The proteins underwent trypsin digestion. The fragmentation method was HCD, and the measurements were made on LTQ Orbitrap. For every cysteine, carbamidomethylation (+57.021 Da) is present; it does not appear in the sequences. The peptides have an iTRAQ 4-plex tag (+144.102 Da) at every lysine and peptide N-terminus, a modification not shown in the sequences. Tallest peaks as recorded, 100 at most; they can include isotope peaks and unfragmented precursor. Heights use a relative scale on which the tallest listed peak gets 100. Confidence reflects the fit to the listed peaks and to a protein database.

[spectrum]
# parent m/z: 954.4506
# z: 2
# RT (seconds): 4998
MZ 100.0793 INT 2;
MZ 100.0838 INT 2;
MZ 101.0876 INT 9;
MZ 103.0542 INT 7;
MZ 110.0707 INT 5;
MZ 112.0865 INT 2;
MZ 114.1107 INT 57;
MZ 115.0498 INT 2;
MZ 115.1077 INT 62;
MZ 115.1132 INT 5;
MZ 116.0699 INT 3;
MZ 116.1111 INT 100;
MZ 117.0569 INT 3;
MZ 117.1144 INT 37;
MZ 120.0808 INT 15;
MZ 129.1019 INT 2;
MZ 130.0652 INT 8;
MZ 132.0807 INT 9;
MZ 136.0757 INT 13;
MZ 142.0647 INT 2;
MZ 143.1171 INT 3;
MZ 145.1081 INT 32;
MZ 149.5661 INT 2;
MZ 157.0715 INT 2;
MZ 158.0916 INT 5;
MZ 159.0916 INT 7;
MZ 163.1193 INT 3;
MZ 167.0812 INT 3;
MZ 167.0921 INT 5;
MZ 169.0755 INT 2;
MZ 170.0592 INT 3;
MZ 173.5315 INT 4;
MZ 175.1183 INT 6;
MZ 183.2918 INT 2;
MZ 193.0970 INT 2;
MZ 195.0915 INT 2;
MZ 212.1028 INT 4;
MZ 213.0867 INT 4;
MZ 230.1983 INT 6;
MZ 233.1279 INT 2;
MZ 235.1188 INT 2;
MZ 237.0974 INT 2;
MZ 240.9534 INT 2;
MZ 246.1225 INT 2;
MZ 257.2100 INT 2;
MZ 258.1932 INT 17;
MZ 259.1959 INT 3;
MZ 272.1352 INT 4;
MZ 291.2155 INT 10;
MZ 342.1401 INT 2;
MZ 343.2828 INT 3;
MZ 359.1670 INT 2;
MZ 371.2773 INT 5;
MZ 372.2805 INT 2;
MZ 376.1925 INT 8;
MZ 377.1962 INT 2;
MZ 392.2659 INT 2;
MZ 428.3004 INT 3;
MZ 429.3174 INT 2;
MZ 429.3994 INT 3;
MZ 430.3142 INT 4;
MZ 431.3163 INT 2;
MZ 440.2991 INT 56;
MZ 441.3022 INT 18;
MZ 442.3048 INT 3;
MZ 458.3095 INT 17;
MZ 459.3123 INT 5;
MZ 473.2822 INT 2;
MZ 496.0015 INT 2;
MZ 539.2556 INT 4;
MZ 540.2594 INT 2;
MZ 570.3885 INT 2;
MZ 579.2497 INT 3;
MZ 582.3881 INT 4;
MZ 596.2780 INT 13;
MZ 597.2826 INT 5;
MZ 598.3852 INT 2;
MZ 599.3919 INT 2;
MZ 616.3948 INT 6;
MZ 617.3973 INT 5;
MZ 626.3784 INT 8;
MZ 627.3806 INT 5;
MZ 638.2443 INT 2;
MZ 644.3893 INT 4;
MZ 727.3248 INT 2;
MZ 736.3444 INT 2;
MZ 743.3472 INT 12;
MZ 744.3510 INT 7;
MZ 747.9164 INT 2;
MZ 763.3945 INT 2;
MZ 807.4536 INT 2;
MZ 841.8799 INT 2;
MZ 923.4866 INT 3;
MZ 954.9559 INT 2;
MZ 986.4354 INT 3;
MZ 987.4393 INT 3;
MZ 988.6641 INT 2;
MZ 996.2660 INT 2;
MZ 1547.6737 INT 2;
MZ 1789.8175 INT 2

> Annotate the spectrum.
112.0865 imm R-NH3; 114.1107 reporter ion; 115.1077 reporter ion; 115.1132 reporter ion; 116.1111 reporter ion; 117.1144 reporter ion; 120.0808 imm F; 136.0757 imm Y; 145.1081 cleaved tag; 158.0916 y1-NH3; 159.0916 imm W; 175.1183 y1; 230.1983 a1; 258.1932 b1; 259.1959 b1 M+1; 272.1352 y2-NH3; 343.2828 a2; 359.1670 y3-NH3; 371.2773 b2; 372.2805 b2 M+1; 376.1925 y3; 377.1962 y3 M+1; 430.3142 a3; 431.3163 a3 M+1; 440.2991 b3-H2O; 441.3022 b3-H2O M+1; 442.3048 b3-H2O M+2; 458.3095 b3; 459.3123 b3 M+1; 539.2556 y4; 540.2594 y4 M+1; 579.2497 y5-NH3; 596.2780 y5; 597.2826 y5 M+1; 616.3948 a4; 617.3973 a4 M+1; 626.3784 b4-H2O; 627.3806 b4-H2O M+1; 644.3893 b4; 743.3472 y6; 744.3510 y6 M+1; 807.4536 b5; 986.4354 y8; 987.4393 y8 M+1

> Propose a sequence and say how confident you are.
LISWYDNEFGYSNR (high)